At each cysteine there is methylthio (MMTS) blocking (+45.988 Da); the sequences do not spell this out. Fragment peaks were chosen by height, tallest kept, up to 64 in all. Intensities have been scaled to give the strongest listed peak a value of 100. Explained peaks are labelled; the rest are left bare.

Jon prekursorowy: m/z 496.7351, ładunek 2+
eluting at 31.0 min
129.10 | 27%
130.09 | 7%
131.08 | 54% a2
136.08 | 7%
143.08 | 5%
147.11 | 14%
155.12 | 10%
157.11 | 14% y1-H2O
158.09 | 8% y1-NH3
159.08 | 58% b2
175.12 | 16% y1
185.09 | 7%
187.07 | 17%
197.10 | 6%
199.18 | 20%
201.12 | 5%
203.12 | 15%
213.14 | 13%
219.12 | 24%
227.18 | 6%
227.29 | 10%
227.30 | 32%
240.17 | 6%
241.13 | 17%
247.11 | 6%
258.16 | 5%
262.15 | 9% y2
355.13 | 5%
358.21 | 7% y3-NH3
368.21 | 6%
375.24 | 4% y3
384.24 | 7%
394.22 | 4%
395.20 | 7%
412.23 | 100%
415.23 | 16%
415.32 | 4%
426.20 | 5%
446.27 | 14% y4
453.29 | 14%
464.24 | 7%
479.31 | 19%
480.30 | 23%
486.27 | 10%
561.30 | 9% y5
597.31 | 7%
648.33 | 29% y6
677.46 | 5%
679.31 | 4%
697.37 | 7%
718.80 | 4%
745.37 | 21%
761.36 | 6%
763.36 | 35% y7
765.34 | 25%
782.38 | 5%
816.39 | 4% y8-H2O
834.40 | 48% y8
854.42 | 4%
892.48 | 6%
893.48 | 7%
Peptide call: SAADSDALSR
Estimated confidence: 0.99
Not ruled out: none
Mods: none; Molecular formula: C38H65N13O18; Calculated mass: 991.4571 Da; Precursor error: -1.4 ppm; Intensity explained: 34%; Bond coverage: 8 of 9; Precursor neutral mass: 991.456 Da; Stretches of unproven order: S1-A2

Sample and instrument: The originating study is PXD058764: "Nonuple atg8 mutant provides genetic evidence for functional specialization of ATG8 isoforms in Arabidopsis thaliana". The sample material stems from Arabidopsis thaliana. Experimental condition: strain: Col-0; material: seedlings, 7-day-old; extract: streptavidin pull-down of biotinylated proteins, on-bead trypsin digest. Digestion: trypsin. Instrument = Orbitrap Exploris 480; fragmentation = HCD.